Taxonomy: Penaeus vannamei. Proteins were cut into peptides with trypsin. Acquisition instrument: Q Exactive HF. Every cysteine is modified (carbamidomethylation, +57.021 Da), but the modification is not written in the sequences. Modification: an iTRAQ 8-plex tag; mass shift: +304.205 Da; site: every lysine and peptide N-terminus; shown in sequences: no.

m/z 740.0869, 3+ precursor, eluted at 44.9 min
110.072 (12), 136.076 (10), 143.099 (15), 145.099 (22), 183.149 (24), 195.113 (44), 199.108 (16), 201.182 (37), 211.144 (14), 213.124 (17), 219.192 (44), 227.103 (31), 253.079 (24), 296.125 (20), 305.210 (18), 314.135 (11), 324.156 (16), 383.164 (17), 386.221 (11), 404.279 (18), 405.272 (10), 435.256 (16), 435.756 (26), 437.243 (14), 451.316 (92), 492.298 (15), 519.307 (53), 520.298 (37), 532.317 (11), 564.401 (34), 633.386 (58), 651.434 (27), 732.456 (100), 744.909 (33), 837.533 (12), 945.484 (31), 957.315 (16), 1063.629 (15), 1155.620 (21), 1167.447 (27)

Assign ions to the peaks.
  451.316 y1 +K
  564.401 y2 +L
  651.434 y3 +S
  837.533 y5 +SV
  1063.629 y7 +PE
  532.317 y7 2+
  404.279 b1 +V
  519.307 b2 +D
  945.484 b6
  1155.620 b8 +PL
  296.125 PES-H2O internal
  314.135 PES internal
  305.210 whole tag

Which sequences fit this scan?
VDPVDDPLPESVSLK
Confidence in the match: almost certain

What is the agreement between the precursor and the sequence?
Expected m/z 740.0857; deviation +1.6 ppm.

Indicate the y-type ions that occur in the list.
y1, y2, y3, y5 and y7.

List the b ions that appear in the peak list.
b1, b2, b6 and b8.

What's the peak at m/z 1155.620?
For m/z 1155.620, the assignment is b8: the first 8 residues (VDPVDDPL), charge 1+.